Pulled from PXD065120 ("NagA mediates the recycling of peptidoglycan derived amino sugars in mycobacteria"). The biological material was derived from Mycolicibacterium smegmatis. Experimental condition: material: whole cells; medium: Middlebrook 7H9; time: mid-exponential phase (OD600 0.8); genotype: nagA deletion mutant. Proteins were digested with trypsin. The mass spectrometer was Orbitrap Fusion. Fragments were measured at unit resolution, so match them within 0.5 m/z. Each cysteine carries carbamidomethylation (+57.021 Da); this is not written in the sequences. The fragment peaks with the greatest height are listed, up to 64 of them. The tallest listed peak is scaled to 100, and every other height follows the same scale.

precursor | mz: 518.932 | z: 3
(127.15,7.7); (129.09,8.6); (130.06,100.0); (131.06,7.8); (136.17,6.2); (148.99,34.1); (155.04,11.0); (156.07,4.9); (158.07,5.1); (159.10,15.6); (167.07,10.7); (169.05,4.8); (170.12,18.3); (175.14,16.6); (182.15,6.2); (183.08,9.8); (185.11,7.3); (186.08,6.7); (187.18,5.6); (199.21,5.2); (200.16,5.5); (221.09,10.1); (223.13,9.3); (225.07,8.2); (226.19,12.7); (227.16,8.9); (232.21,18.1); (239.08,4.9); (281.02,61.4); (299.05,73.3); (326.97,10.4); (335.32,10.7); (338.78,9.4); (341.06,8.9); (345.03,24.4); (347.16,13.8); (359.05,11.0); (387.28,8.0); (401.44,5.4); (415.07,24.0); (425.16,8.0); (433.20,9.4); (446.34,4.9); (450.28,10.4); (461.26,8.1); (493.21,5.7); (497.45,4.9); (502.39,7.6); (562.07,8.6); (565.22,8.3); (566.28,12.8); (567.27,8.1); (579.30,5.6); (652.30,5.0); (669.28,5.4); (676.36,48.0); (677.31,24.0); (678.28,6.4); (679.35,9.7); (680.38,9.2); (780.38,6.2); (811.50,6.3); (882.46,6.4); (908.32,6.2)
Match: TWHLNQVPEFQR (0.99)
Modified residues: none
Calculated mass: 1553.7739 Da
Backbone bonds with an ion: 7 of 11
Neutral mass: 1553.774 Da
Order not shown by the fragments: T1-H3, L4-N5, F10-Q11
Explained peaks: y1 +R 175.14 | y3 +FQ 450.28 | y4 +E 579.30 | y5 +P 676.36 | y5++ 338.78 | y9++ 566.28 | b3 +TWH 425.16 | b5 +LN 652.30 | b5++ 326.97 | b6 +Q 780.38 | y1-NH3 158.07 | y3-NH3 433.20 | imm(W) 159.10 | y5 13C 677.31